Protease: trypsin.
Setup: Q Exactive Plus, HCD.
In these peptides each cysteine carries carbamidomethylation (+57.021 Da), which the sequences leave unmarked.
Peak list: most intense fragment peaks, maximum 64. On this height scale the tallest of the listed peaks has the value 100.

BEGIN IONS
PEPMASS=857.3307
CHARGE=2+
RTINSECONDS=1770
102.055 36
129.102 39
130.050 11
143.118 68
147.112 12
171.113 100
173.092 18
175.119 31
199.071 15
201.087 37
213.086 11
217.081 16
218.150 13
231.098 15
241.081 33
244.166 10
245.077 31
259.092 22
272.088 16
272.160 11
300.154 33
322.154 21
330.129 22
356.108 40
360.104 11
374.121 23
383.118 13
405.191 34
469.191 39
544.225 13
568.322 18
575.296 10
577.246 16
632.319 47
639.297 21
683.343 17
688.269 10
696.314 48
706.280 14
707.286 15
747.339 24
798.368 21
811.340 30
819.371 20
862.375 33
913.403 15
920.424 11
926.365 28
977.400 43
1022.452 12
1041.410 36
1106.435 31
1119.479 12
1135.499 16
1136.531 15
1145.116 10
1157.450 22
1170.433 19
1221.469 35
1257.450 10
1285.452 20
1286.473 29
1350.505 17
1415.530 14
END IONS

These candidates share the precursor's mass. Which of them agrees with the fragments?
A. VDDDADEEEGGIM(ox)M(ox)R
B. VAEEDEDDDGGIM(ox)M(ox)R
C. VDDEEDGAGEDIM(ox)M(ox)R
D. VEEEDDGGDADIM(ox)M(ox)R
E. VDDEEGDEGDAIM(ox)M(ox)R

It is B, VAEEDEDDDGGIM(ox)M(ox)R.

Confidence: 0.99
Fragment annotation:
y1+	175.119
y2+	322.154
y3+	469.191
y5+	639.297
y6+	696.314
y7+	811.340
y8+	926.365
y9+	1041.410
y10+	1170.433
y11+	1285.452
b2+	171.113
b3+	300.154
b5+	544.225
y3-CH4SO+	405.191
y5-CH4SO+	575.296
y6-CH4SO+	632.319
y7-CH4SO+	747.339
y8-CH4SO+	862.375
y9-CH4SO+	977.400
y10-CH4SO+	1106.435
y11-CH4SO+	1221.469
y12-CH4SO+	1350.505
a2+	143.118
a3+	272.160
AEE internal	330.129
EED-H2O internal	356.108
DED internal	360.104
EED internal	374.121
immonium E	102.055